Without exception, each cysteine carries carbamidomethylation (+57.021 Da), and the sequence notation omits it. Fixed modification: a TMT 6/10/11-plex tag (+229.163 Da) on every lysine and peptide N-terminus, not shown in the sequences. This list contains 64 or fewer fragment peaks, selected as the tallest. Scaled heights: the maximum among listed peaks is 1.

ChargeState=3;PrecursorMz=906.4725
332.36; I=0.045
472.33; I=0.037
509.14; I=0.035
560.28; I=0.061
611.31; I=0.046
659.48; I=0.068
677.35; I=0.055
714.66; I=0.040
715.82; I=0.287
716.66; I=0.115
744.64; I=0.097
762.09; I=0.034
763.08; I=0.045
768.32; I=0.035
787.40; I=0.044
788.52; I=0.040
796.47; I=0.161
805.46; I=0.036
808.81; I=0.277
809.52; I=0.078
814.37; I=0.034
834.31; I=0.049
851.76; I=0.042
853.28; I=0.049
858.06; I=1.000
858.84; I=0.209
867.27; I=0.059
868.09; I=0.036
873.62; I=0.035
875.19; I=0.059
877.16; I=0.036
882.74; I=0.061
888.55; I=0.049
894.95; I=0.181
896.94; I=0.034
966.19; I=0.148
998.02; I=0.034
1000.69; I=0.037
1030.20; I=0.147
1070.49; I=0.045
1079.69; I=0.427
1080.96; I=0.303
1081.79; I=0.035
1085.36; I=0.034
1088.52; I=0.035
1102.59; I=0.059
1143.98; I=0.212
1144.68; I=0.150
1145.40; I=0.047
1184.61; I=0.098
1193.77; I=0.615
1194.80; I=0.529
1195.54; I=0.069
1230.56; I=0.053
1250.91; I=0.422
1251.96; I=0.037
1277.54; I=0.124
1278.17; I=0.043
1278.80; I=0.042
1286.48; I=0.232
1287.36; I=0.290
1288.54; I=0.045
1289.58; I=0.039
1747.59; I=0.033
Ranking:
- QKQEEESLGQVTDQVEVNAQ, 99%
PTMs: only the fixed ones; Mass error: +1.3 ppm; Share of listed intensity explained: 55%; Bond coverage: 10 of 19; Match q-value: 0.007; Observed mass: 2716.396 Da; Order taken from the database: Q1-G9, T12-D13
Fragment assignments:
332.36; I=0.045 (y3)
472.33; I=0.037 (n/a)
509.14; I=0.035 (n/a)
560.28; I=0.061 (y5)
611.31; I=0.046 (n/a)
659.48; I=0.068 (y6)
677.35; I=0.055 (n/a)
714.66; I=0.040 (n/a)
715.82; I=0.287 (b2 or b8(2+))
716.66; I=0.115 (n/a)
744.64; I=0.097 (b9(2+))
762.09; I=0.034 (n/a)
763.08; I=0.045 (n/a)
768.32; I=0.035 (n/a)
787.40; I=0.044 (y7)
788.52; I=0.040 (n/a)
796.47; I=0.161 (n/a)
805.46; I=0.036 (n/a)
808.81; I=0.277 (b10(2+))
809.52; I=0.078 (n/a)
814.37; I=0.034 (n/a)
834.31; I=0.049 (n/a)
851.76; I=0.042 (n/a)
853.28; I=0.049 (n/a)
858.06; I=1.000 (b11(2+))
858.84; I=0.209 (n/a)
867.27; I=0.059 (n/a)
868.09; I=0.036 (n/a)
873.62; I=0.035 (n/a)
875.19; I=0.059 (n/a)
877.16; I=0.036 (n/a)
882.74; I=0.061 (n/a)
888.55; I=0.049 (n/a)
894.95; I=0.181 (n/a)
896.94; I=0.034 (n/a)
966.19; I=0.148 (b13(2+))
998.02; I=0.034 (n/a)
1000.69; I=0.037 (n/a)
1030.20; I=0.147 (b14(2+))
1070.49; I=0.045 (n/a)
1079.69; I=0.427 (b15(2+))
1080.96; I=0.303 (n/a)
1081.79; I=0.035 (n/a)
1085.36; I=0.034 (n/a)
1088.52; I=0.035 (n/a)
1102.59; I=0.059 (y10)
1143.98; I=0.212 (b16(2+))
1144.68; I=0.150 (n/a)
1145.40; I=0.047 (n/a)
1184.61; I=0.098 (b17-H2O(2+))
1193.77; I=0.615 (b17(2+))
1194.80; I=0.529 (n/a)
1195.54; I=0.069 (n/a)
1230.56; I=0.053 (n/a)
1250.91; I=0.422 (b18(2+))
1251.96; I=0.037 (n/a)
1277.54; I=0.124 (b19-H2O(2+))
1278.17; I=0.043 (n/a)
1278.80; I=0.042 (n/a)
1286.48; I=0.232 (b19(2+))
1287.36; I=0.290 (n/a)
1288.54; I=0.045 (n/a)
1289.58; I=0.039 (n/a)
1747.59; I=0.033 (n/a)

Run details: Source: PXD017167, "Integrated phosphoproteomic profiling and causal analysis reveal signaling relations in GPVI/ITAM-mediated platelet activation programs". Taxon: Homo sapiens. Conditions of this sample: material: washed platelets; clinical group: healthy; extract: phosphotyrosine immunoaffinity enriched peptides. Protein digestion was performed with trypsin. Fragment spectra were generated by CID and measured on Orbitrap Fusion ETD. Fragments were measured at unit resolution, so match them within 0.5 m/z.